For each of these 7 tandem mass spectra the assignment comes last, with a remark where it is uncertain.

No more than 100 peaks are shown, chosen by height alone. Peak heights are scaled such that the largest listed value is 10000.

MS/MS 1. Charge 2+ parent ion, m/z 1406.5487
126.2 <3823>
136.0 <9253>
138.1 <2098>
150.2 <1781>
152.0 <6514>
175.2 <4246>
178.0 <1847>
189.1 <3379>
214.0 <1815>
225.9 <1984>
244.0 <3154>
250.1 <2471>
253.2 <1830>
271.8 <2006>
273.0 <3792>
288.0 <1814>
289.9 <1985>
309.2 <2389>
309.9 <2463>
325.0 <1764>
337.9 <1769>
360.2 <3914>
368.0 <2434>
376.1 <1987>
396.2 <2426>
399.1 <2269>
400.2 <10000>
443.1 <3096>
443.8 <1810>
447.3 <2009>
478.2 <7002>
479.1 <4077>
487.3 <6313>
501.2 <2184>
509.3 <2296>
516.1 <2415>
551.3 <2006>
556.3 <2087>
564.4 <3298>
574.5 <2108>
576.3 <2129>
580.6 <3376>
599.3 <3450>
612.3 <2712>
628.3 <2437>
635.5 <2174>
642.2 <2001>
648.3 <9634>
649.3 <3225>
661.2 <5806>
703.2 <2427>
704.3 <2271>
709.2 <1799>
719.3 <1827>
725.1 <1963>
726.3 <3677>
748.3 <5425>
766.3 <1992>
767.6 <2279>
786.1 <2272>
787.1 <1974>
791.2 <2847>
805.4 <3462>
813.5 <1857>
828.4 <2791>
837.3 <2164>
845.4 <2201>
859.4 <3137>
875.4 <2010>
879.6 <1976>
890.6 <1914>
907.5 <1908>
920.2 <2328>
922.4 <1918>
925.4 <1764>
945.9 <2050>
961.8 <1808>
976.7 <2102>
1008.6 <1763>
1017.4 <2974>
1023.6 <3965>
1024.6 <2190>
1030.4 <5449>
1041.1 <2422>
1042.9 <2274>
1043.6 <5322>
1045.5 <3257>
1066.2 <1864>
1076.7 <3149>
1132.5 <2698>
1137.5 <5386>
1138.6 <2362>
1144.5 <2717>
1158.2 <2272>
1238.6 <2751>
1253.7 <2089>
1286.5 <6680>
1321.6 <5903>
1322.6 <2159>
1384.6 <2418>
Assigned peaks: nothing assigned
Best candidate: no peptide assigned

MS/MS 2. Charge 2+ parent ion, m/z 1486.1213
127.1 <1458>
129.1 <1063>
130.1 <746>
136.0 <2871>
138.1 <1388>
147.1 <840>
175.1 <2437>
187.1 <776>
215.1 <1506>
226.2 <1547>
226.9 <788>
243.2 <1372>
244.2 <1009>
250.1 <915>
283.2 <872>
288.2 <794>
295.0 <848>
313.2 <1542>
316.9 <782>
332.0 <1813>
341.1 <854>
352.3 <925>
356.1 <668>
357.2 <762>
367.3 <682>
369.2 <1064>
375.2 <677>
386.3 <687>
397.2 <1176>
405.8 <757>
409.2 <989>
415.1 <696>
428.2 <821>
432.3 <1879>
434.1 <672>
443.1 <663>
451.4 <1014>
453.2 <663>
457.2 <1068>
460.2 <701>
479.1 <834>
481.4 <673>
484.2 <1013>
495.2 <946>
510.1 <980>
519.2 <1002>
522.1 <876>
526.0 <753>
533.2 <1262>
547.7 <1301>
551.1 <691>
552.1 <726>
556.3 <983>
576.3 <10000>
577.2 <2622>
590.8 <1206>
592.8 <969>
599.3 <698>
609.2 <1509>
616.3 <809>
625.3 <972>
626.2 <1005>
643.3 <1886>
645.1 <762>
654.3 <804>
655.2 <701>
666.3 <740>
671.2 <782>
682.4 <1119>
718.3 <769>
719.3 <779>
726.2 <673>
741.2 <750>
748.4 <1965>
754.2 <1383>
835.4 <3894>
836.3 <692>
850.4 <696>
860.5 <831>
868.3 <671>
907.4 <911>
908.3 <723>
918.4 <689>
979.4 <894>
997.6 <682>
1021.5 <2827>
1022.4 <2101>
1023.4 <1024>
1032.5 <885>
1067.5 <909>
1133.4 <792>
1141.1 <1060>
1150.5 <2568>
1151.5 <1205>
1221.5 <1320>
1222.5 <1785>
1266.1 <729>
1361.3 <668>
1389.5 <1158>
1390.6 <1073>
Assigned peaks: nothing assigned
Best candidate: unidentified

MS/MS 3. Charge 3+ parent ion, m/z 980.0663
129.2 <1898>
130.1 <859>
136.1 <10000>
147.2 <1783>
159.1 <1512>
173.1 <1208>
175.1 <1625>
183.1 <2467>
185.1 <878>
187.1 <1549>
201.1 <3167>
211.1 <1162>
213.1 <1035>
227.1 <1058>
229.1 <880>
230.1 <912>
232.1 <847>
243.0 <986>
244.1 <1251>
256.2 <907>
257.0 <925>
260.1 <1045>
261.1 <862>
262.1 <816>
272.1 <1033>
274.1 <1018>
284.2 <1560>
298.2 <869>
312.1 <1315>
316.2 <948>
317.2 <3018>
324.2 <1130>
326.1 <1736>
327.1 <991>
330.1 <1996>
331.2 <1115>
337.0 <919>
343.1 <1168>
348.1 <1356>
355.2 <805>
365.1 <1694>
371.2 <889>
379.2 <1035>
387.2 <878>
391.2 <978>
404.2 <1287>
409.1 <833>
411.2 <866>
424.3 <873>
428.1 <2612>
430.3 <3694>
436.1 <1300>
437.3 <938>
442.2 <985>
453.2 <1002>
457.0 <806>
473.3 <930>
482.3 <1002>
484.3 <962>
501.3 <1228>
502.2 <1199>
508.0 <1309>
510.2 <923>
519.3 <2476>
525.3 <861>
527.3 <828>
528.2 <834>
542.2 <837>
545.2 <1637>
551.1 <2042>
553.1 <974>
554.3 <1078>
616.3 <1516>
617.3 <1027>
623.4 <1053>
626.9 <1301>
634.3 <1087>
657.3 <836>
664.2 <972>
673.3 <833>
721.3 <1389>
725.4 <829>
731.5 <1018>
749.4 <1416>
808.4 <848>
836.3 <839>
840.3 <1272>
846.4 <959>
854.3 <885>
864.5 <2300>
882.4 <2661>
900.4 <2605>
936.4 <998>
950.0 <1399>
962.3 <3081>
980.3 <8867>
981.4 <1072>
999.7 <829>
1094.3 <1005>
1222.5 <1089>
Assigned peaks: nothing assigned
Best candidate: no reliable match

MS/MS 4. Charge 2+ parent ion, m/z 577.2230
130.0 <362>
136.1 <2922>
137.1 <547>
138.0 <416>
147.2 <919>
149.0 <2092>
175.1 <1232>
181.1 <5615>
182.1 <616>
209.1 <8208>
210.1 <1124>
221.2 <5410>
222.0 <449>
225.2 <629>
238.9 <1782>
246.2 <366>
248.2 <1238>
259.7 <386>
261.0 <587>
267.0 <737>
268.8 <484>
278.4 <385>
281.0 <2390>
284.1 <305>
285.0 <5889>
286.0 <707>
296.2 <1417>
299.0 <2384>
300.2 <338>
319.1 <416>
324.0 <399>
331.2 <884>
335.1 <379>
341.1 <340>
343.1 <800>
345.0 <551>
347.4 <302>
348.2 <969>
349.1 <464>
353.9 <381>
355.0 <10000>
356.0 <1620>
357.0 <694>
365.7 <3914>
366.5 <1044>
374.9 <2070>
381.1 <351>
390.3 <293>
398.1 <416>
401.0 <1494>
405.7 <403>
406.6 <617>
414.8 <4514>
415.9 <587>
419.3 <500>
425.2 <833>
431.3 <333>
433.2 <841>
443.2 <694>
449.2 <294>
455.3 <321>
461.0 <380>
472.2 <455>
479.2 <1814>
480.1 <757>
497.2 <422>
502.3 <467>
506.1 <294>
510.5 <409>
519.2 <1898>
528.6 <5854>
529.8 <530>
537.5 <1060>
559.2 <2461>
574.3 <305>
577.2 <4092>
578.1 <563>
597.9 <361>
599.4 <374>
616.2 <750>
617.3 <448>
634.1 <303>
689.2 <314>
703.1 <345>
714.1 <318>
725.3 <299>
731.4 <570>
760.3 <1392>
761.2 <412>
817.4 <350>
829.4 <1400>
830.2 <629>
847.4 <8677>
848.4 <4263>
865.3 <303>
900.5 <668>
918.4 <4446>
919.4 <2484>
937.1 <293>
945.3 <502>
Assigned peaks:
175.1  y1+
319.1  y3+
433.2  y5+
945.3  y11+
209.1  b2+
296.2  b3+
497.2  b6+
502.3  y6-H3PO4+
559.2  y7-H3PO4+
616.2  y8-H3PO4+
847.4  y11-H3PO4+
918.4  y12-H3PO4+
335.1  b4-H2O+
479.2  b6-H2O+
817.4  b10-H2O+
181.1  a2+
760.3  y10-H3PO4+ or b9-H2O+
528.6  precursor-H3PO4++
480.1  b6-H2O+ isotope
848.4  y11-H3PO4+ isotope
919.4  y12-H3PO4+ isotope
Best candidate: HASGSGGS[+79.9663]GGGSR
How sure: 80%
Lower-ranked matches: HASGS[+79.9663]GGSGGGSR [10%]; HASGSGGSGGGS[+79.9663]R [5%]
Same sequence; the site is what is uncertain.

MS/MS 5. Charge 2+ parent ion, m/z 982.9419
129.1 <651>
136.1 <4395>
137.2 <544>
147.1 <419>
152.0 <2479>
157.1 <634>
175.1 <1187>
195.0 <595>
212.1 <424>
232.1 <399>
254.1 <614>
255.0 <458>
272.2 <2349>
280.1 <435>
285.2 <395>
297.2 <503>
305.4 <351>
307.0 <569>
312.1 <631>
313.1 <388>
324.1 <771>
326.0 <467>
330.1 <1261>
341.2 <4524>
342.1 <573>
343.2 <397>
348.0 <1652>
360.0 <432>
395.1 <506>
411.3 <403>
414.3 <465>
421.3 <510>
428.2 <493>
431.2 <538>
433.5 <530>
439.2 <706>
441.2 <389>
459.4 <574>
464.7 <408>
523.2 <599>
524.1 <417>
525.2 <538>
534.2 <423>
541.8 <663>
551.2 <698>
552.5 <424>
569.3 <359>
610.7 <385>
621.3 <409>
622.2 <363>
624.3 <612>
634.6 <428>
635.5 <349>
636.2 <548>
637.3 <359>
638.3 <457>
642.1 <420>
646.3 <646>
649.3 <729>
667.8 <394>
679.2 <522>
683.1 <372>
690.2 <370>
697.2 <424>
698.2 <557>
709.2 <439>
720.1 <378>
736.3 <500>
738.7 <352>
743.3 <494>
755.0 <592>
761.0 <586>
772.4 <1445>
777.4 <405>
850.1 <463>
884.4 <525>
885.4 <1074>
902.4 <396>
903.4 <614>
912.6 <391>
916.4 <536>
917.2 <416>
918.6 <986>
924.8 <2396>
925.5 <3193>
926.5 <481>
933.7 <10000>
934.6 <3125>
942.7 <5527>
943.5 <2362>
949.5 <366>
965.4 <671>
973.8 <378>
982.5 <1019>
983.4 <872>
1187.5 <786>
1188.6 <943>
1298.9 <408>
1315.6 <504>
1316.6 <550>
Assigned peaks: nothing assigned
Best candidate: no confident match

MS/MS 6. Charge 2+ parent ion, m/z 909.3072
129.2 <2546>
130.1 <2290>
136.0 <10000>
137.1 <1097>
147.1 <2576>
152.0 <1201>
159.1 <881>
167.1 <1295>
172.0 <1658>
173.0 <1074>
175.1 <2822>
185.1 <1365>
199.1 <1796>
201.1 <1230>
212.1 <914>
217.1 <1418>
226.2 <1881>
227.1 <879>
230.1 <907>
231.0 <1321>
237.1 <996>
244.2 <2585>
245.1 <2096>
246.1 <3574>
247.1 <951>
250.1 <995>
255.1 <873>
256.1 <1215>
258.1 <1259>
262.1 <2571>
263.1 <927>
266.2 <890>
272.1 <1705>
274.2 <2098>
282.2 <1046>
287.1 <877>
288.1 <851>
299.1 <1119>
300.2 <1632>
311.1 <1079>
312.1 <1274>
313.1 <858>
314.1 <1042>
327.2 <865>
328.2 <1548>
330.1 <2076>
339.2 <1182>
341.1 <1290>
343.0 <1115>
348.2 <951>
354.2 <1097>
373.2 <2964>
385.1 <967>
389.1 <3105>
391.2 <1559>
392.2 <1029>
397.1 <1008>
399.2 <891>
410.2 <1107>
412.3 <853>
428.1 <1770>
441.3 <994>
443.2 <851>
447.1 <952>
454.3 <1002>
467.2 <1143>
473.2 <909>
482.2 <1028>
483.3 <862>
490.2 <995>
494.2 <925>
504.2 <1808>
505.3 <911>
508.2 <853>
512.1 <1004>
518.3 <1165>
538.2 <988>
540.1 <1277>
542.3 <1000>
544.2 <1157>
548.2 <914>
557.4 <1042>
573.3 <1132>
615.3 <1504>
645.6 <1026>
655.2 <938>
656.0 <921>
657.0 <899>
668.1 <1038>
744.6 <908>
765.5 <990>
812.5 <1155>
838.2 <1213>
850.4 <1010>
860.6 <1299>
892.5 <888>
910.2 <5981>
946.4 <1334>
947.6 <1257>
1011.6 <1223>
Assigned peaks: nothing assigned
Best candidate: not identified

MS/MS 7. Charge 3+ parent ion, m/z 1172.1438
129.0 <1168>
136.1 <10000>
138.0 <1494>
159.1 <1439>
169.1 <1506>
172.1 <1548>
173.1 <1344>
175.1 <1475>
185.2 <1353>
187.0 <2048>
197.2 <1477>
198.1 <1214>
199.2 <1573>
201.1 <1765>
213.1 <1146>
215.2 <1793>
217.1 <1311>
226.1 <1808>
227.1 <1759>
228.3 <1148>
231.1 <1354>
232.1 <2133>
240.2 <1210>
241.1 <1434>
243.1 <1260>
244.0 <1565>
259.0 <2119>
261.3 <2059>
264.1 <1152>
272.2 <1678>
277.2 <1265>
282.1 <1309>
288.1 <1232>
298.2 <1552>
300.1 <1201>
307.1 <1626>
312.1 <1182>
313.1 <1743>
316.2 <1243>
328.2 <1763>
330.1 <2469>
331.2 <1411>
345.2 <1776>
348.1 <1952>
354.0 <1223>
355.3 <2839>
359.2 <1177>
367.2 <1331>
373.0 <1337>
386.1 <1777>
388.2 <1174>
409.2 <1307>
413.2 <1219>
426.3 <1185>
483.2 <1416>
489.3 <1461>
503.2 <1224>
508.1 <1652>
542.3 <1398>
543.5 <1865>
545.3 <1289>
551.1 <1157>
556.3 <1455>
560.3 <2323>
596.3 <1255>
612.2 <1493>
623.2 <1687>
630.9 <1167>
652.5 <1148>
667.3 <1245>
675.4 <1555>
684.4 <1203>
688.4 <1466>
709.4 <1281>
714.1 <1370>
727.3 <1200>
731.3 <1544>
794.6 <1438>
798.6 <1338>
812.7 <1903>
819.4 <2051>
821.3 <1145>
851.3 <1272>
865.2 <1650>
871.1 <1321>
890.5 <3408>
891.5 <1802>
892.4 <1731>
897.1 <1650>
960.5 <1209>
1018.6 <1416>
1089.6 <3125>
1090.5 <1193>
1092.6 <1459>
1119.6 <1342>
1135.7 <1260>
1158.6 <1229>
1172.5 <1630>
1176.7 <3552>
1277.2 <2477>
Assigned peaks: nothing assigned
Best candidate: unassigned

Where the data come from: The sample under study is from Mus musculus. The data come from Orbitrap Fusion Lumos. MS2 resolution: low (0.5 m/z tolerance).